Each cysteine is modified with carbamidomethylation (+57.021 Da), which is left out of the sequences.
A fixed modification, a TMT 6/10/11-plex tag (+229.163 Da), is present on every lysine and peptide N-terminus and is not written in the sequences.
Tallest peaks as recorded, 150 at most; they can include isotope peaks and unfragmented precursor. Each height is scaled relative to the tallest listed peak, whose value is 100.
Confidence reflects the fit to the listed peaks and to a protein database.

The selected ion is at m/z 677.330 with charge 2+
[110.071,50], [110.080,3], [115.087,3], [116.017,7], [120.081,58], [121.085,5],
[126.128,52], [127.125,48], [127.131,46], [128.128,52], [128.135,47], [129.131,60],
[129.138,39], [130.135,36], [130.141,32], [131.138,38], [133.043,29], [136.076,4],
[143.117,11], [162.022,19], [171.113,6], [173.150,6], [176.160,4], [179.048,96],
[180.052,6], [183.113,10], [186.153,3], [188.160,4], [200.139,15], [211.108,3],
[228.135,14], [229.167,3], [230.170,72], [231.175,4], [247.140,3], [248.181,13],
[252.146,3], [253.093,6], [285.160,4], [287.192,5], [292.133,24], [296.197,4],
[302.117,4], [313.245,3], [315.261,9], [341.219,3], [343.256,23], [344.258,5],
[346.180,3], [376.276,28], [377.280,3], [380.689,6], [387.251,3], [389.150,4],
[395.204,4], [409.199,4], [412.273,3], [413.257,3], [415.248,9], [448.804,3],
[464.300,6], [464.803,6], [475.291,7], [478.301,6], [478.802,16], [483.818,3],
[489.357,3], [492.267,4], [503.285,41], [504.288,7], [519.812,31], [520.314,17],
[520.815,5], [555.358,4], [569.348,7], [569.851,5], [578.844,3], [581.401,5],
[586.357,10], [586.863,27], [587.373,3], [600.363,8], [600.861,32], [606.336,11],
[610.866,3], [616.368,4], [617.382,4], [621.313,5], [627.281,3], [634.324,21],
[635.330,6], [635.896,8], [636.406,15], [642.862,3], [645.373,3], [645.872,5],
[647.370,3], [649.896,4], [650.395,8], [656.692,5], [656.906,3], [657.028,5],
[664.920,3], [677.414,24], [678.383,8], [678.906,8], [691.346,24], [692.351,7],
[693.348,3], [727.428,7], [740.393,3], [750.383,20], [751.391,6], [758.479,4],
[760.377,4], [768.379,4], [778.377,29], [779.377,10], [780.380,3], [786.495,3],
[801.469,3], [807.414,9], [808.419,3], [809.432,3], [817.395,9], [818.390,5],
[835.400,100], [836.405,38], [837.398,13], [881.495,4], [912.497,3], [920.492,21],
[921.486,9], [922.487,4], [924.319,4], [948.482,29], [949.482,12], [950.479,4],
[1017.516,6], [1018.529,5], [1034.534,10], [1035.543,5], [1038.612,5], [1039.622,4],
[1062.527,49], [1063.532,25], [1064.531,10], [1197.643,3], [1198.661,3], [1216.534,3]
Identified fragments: 126.128 reporter, 127.125 reporter, 127.131 reporter, 128.128 reporter, 128.135 reporter, 129.131 reporter, 129.138 reporter, 130.135 reporter, 130.141 reporter, 131.138 reporter, 133.043 imm C(cam), 179.048 y1, 180.052 y1 13C, 230.170 whole tag, 231.175 whole tag 13C, 292.133 y2, 315.261 a1, 341.219 int LNL, 343.256 b1, 344.258 b1 13C, 389.150 y3-NH3, 475.291 a2, 503.285 b2, 504.288 b2 13C, 606.336 a3, 634.324 b3, 635.330 b3 13C, 691.346 b4, 692.351 b4 13C, 750.383 a5, 751.391 a5 13C, 778.377 b5, 779.377 b5 13C, 780.380 b5 13C2, 817.395 b6-H2O, 835.400 b6, 836.405 b6 13C, 920.492 a7, 948.482 b7, 949.482 b7 13C, 950.479 b7 13C2, 1034.534 a8, 1035.543 a8 13C, 1062.527 b8, 1063.532 b8 13C, 1064.531 b8 13C2
Top hit: LCMGSGLNLC, firm
Formula: C52[13C]4H97N14[15N]O17S3
Explained intensity: 61%
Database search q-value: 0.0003
Source protein: Serotransferrin (TF, P02787)
Position in protein: 516-525
Protein's organism: Homo sapiens
Order not shown by the fragments: none

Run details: The material is from Homo sapiens. Experimental condition: material: vitreous humor. The enzyme used for digestion was trypsin. Which instrument and fragmentation? Orbitrap Exploris 480 and HCD.